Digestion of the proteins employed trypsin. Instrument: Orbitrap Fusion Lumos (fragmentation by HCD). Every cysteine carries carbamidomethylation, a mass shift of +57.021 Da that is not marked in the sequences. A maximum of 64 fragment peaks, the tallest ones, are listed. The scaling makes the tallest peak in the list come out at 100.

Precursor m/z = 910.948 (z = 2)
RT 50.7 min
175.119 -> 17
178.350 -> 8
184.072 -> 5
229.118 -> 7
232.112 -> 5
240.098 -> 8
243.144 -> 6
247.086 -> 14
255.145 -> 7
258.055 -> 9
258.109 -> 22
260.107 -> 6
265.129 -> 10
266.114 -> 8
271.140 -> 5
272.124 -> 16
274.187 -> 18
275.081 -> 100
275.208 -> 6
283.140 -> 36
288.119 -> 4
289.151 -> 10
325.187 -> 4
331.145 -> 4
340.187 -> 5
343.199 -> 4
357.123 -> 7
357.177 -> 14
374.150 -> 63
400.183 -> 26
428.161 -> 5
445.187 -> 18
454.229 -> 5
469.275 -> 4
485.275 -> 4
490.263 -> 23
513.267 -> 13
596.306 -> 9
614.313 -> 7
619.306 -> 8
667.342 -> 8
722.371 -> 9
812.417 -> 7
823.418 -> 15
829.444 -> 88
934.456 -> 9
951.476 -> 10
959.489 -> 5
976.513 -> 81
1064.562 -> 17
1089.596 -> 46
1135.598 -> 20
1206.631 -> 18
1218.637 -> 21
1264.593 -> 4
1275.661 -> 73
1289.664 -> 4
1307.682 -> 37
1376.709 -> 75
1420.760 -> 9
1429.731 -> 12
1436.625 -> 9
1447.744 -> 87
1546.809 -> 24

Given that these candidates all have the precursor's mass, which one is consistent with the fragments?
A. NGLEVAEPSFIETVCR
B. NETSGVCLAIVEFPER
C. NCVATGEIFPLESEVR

NCVATGEIFPLESEVR, listed as C.

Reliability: near certain, 99%
Assignments:
175.119	y_1
274.187	y_2
490.263	y_4
619.306	y_5
829.444	y_7
976.513	y_8
1089.596	y_9
1218.637	y_10
1275.661	y_11
1376.709	y_12
1447.744	y_13
1546.809	y_14
275.081	b_2
374.150	b_3
445.187	b_4
812.417	y_7-NH3
959.489	y_8-NH3
1429.731	y_13-H2O
258.055	b_2-NH3
357.123	b_3-NH3
428.161	b_4-NH3
247.086	a_2
229.118	internal EV
232.112	internal CV-CO
260.107	internal CV
288.119	internal TGE
331.145	internal CVA
340.187	internal PLE